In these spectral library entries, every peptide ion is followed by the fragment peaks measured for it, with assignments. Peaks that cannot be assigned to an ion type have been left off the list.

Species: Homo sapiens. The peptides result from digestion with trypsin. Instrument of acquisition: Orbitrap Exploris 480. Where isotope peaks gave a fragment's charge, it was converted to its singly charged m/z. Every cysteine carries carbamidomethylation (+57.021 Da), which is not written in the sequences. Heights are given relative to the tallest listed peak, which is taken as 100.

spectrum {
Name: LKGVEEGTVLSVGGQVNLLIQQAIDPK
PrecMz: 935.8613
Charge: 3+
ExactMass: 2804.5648
m/z	Rel. Int.	ion
200.139	8.1	internal QV-28
214.119	5.0	internal VN
226.155	8.8	y2-18
228.134	7.1	internal QV
242.186	4.8	b2
243.109	10.7	internal GGQ
244.165	100.0	y2
257.125	5.3	internal QQ
313.187	5.2	internal QAI
327.203	4.9	internal VNL
341.218	6.8	internal NLL
342.179	7.6	internal QVN
359.193	23.1	y3
370.209	4.1	internal IQQ
428.214	8.6	internal QAID
441.246	7.9	internal IQQA
472.277	7.6	y4
543.316	10.5	y5
548.305	4.5	b11-18^2
656.363	4.5	b6
671.372	14.3	y6
727.897	5.4	b15^2
728.398	7.7	b15^2 M+1
777.432	5.7	b16^2
799.431	26.3	y7
814.430	6.7	b8
890.994	13.6	b18^2
895.492	8.0	b9-18
912.516	36.1	y8
1025.600	30.2	y9
1026.593	36.1	b10
1095.606	10.4	b11-18
1113.615	13.6	b11
1138.694	8.5	y10
1194.673	6.1	b12-18
1212.685	11.1	b12
1252.726	25.7	y11
1269.710	4.2	b13
1326.731	4.5	b14
1351.798	8.1	y12
1454.783	6.6	b15
1593.891	5.1	y15
}
Confidence: 0.99